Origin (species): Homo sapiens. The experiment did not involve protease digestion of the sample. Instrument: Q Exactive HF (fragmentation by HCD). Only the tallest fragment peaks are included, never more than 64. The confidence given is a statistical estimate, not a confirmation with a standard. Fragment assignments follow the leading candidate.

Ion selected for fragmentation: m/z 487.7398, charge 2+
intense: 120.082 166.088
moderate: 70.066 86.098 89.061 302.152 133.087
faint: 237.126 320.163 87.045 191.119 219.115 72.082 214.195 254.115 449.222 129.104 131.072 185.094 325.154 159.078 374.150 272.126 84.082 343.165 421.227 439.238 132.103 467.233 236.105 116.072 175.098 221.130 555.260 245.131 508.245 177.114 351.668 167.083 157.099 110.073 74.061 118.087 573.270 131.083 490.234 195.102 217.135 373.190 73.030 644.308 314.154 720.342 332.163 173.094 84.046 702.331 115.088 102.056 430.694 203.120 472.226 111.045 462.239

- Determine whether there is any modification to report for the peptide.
  No reportable modification.

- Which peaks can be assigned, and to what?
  [(166.088, "y1"), (237.126, "y2"), (508.245, "y5"), (219.115, "b2"), (320.163, "b3"), (467.233, "b4"), (490.234, "y5-H2O"), (302.152, "b3-H2O"), (449.222, "b4-H2O"), (720.342, "b7-H2O"), (191.119, "a2"), (439.238, "a4"), (131.083, "internal-SA-CO"), (157.099, "internal-PS-CO"), (159.078, "internal-SA"), (167.083, "internal-PS-H2O"), (173.094, "internal-AT"), (185.094, "internal-PS"), (217.135, "internal-FP-CO"), (245.131, "internal-FP"), (254.115, "internal-PSS-H2O"), (272.126, "internal-PSS"), (314.154, "internal-FPS-H2O"), (332.163, "internal-FPS"), (343.165, "internal-PSSA"), (70.066, "imm. P"), (74.061, "imm. T"), (120.082, "imm. F")]

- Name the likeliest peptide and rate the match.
  FATFPSSAF
ID confidence: very strong, 99%
Also possible: -

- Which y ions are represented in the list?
  y1, y2 and y5.

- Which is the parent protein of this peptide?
  Dynactin subunit 1 (DCTN1, Q14203), residues 1223 to 1231.